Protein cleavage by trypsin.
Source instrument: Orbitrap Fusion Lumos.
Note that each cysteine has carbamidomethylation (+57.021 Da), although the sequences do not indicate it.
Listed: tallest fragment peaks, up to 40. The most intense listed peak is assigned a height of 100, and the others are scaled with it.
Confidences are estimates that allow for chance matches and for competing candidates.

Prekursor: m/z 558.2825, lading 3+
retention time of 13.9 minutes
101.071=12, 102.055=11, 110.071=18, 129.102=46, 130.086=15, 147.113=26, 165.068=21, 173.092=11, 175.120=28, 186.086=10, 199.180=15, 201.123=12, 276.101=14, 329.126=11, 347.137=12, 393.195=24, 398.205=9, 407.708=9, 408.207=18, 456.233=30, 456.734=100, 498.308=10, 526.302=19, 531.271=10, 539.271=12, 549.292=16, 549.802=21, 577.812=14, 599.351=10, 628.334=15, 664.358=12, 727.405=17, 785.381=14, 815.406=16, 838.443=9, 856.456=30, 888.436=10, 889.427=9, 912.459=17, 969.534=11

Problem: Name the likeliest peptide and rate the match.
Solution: M(+15.99)QAATGQLQ(+0.98)QTHTLK (95%)

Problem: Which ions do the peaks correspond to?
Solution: 101.071 Imm-Q; 110.071 Imm-H; 129.102 y1-18; 130.086 y1-17; 147.113 y1; 276.101 b2; 329.126 b3-18; 347.137 b3; 498.308 y4; 577.812 y10^2+; 599.351 y5; 628.334 y11^2+; 727.405 y6; 838.443 y7-18; 856.456 y7; 969.534 y8

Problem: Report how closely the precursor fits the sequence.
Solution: Calculated m/z 558.2823 implies an error of +0.4 ppm.

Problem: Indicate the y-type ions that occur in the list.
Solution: y1, y4, y5, y6, y7, y8, y10 and y11.

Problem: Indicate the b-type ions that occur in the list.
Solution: b2 and b3.